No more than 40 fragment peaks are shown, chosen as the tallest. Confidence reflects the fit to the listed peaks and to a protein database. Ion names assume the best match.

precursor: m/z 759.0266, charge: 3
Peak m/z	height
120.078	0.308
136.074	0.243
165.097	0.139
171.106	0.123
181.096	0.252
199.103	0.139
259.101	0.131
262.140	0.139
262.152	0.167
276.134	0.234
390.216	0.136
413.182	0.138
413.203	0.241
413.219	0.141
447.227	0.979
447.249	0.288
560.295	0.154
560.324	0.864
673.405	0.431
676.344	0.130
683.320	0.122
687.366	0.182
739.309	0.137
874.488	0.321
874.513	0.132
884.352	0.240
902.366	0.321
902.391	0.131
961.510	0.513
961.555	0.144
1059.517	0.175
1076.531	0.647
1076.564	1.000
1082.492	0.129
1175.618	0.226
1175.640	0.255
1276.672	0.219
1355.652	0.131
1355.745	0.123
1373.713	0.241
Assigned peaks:
- 262.15: y2
- 390.22: y3
- 447.23: y4
- 560.32: y5
- 673.41: y6
- 874.49: y8
- 961.51: y9
- 1076.53: y10
- 1175.62: y11
- 1276.67: y12
- 1373.71: y13
- 687.37: y13^2
- 276.13: b2
- 739.31: b7
- 902.37: b8
- 1059.52: y10-NH3
- 884.35: b8-H2O
- 120.08: imm. F
- 136.07: imm. Y
Candidates: {"FQSDSSSYPTVDSNSLLGQSR": 0.99}
Molecular formula: C95H147N27O38 | Calculated monoisotopic mass: 2274.0400 Da | Error: +7.9 ppm | Explained intensity: 61% | Cleavages seen: 13 of 20 | Protein's organism: Homo sapiens | Neutral mass: 2274.058 Da | Residues the ladder does not order: F1-Q2, S3-S7, N14-S15, S20-R21

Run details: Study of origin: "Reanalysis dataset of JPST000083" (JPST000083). The origin of the sample is Homo sapiens. Experimental condition: strain: 414C2 induced pluripotent stem cell line; material: cells. The digest was prepared with trypsin. Note that the instrument was TripleTOF 5600.